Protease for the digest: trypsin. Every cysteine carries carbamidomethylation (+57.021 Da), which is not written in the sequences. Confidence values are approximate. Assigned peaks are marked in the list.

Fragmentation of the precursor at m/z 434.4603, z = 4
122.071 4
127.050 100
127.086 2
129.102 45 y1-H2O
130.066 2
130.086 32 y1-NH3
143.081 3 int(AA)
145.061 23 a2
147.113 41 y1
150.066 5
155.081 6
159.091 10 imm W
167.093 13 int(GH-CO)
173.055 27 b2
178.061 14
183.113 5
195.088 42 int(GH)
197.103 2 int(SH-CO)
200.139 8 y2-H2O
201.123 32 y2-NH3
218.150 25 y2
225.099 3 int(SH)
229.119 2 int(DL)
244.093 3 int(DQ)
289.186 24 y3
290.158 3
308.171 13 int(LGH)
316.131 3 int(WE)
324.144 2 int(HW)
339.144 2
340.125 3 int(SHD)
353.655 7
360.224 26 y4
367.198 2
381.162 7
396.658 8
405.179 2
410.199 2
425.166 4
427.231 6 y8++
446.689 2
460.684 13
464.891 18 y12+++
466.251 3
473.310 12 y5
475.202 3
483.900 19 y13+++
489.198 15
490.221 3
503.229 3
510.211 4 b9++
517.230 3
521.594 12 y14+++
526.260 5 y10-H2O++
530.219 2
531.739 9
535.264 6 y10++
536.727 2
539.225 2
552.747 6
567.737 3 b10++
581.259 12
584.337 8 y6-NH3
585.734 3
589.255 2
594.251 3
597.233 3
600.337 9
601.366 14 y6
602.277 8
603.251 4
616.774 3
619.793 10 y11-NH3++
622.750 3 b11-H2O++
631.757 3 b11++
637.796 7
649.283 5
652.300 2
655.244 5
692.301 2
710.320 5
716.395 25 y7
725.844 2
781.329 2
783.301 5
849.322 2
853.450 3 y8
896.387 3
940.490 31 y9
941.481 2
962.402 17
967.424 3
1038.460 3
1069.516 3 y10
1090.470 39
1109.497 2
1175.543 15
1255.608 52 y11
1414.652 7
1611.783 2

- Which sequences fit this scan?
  {"GDLGHWESHDQIAAAK": 0.99}

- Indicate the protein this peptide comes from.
  Probable dipeptidyl-aminopeptidase B (SMACR_05958, A0A8S8ZUQ2), residues 734 to 749.

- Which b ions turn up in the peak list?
  b2, b9, b10 and b11.